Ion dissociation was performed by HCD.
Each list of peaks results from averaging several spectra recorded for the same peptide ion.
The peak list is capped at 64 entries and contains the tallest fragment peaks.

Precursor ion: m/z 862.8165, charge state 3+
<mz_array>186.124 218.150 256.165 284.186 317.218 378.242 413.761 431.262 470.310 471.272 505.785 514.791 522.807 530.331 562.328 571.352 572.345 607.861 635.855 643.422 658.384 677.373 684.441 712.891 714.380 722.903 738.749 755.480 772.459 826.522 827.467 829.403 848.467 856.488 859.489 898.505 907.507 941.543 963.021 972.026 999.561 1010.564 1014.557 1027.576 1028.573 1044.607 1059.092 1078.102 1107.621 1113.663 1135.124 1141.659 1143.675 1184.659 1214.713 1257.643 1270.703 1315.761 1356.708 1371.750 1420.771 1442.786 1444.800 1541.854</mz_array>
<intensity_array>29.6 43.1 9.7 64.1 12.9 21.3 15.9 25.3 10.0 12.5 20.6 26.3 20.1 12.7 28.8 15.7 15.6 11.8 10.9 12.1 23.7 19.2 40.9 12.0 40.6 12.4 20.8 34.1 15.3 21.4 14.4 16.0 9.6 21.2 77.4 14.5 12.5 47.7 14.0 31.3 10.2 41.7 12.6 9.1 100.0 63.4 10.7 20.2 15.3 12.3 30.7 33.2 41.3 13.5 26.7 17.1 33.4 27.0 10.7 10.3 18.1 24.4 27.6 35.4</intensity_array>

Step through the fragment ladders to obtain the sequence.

Since the precursor at m/z 862.8165 has charge 3+, its neutral mass is 2585.428 Da.

y ions, from the C-terminus, starting at water plus a proton (19.018):
y2 218.150: +199.132 = tentatively A + K, order unknown
y3 317.218: +99.068 = V
y4 431.262: +114.044 = N
y5 530.331: +99.069 = V
y7 772.459: +242.128 = tentatively E + L/I, or K + N, order unknown
y8 859.489: +87.030 = S
The gap from the last y ion to the whole peptide (MH+) is 1726.95, which corresponds to a gap that this step does not resolve

b ladder, starting at 1.007 for a proton, read from the N-terminus:
b? 470.310: +469.303 = a gap that this step does not resolve
b? 571.352: +101.042 = T
b? 684.441: +113.089 = L/I
b? 755.480: +71.039 = A
b? 826.522: +71.042 = A
b? 941.543: +115.021 = D
b? 1028.573: +87.030 = S
b? 1141.659: +113.086 = L/I
b? 1270.703: +129.044 = E
b? 1371.750: +101.047 = T
b? 1442.786: +71.036 = A
b? 1541.854: +99.068 = V

Given the precursor mass, the b ion at 1541.854 and the y ion at 859.489 break bonds that are 186.10 apart: tentatively W, or S + V, order unknown

So far the sequence reads (469.303 Da)TLAADSLETAV(186.10 Da)S(242.128 Da)VNV(199.132 Da), with masses in place of the unread parts. Mass does not tell L from I, so L stands for either.

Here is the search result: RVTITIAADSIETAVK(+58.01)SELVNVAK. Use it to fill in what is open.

- RVTI: calculated 469.301, observed 469.303
- K(+58.01): calculated 186.100, observed 186.10
- EL: calculated 242.127, observed 242.128
- AK: calculated 199.132, observed 199.132
The peptide's calculated mass is 2585.428 Da.

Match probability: 99%
Fragment annotation: y2 218.150, int. IAA 256.165, y3 317.218, b7²⁺ 378.242, b8²⁺ 413.761, y4 431.262, b4 470.310, b9²⁺ 471.272, b10-H2O²⁺ 505.785, b10²⁺ 514.791, y5 530.331, b11-H2O²⁺ 562.328, b5 571.352, b12²⁺ 635.855, b13-H2O²⁺ 677.373, b6 684.441, b14-H2O²⁺ 712.891, b7 755.480, y7 772.459, b8 826.522, y8 859.489, b9 941.543, b10-H2O 1010.564, y9-H2O 1027.576, b10 1028.573, a11 1113.663, b11 1141.659, b12 1270.703, b13 1371.750, b14 1442.786, b15 1541.854